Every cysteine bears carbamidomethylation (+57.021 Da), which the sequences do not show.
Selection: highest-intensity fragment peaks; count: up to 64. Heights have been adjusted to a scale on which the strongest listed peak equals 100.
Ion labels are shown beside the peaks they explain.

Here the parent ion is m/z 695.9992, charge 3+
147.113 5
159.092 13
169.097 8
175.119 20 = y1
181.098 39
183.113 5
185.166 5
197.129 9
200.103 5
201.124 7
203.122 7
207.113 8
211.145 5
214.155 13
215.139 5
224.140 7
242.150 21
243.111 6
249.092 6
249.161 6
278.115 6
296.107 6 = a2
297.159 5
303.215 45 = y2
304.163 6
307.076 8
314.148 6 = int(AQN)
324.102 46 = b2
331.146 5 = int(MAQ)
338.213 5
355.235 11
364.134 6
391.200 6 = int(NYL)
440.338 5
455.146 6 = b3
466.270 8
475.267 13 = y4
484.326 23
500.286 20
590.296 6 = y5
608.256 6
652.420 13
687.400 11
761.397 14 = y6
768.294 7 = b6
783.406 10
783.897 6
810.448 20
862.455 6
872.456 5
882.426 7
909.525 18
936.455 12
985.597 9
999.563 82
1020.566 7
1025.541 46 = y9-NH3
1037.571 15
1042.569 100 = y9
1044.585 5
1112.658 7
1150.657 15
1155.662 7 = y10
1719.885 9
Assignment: YCMAQNYLPAIK(carb)DGDKR - 0.45; else YCMAQNYIPAIK(carb)DGDKR - 0.45
Leucine and isoleucine cannot be told apart here.
Precursor neutral mass: 2084.976 Da

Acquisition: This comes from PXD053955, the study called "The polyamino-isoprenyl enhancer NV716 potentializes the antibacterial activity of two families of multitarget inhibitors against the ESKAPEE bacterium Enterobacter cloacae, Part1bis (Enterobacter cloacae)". Organism: Enterobacter cloacae. Experimental condition: strain: ATCC 23355; material: cell lysate; extract: streptavidin enrichment of click-labelled proteins. The proteins had been digested by trypsin. Instrument of acquisition: Q Exactive Plus. Multiply charged fragments may be listed at their singly charged m/z, since the data were charge-deconvoluted.